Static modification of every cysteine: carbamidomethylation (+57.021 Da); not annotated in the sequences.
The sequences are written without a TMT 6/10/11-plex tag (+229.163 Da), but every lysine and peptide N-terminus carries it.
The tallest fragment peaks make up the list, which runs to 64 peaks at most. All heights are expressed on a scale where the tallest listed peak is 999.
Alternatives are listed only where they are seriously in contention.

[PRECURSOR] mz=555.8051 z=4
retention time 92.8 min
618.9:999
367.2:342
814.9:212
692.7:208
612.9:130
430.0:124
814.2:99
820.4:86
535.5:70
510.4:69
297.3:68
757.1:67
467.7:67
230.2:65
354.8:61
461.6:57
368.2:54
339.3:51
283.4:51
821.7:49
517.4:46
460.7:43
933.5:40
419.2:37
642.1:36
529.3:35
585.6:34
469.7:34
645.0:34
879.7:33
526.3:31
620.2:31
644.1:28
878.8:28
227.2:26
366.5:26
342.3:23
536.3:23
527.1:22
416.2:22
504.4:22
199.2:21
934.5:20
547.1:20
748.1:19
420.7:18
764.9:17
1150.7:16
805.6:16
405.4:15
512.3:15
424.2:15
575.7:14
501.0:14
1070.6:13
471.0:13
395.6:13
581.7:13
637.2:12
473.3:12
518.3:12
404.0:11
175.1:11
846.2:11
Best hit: HPEDETLVHLQYIQLR - 99%
Modified residues: only the fixed ones
Chemical formula: C97[13C]4H159N26[15N]O29
Calculated mass: 2219.1902 Da
Mass error: +0.5 ppm
Share of listed intensity explained: 69%
Backbone bonds with an ion: 11 of 15
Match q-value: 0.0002
Protein: FERM domain-containing protein (PAPYR_3103, A0ABQ8UT07)
Species: Paratrimastix pyriformis
Precursor neutral mass: 2219.191 Da
Residues whose order the peaks leave open: P2-E3, Q11-Y12, Q14-R16
Explained peaks: 297.3 [b3^2], 339.3 [a1], 354.8 [b4^2], 367.2 [b1], 368.2 [b1 13C], 416.2 [y3], 419.2 [b5^2], 430.0 [b9^3], 469.7 [b6^2], 526.3 [b7^2], 529.3 [y4], 585.6 [y9^2], 612.9 [y15-H2O^3], 618.9 [y15^3], 642.1 [y10^2], 692.7 [y11^2], 757.1 [y12^2], 814.9 [y13^2], 820.4 [y6], 933.5 [y7], 934.5 [y7 13C], 1070.6 [y8]

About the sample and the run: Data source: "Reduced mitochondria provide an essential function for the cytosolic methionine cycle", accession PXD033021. The sample originates from Paratrimastix pyriformis. Sample conditions: material: cells; tmt channels: differential centrifugation subcellular fractions (LOPIT). Enzymatic digestion was performed using trypsin. Mass spectrometer: Orbitrap Fusion. Fragmentation method: CID. Fragment tolerance: 0.5 m/z.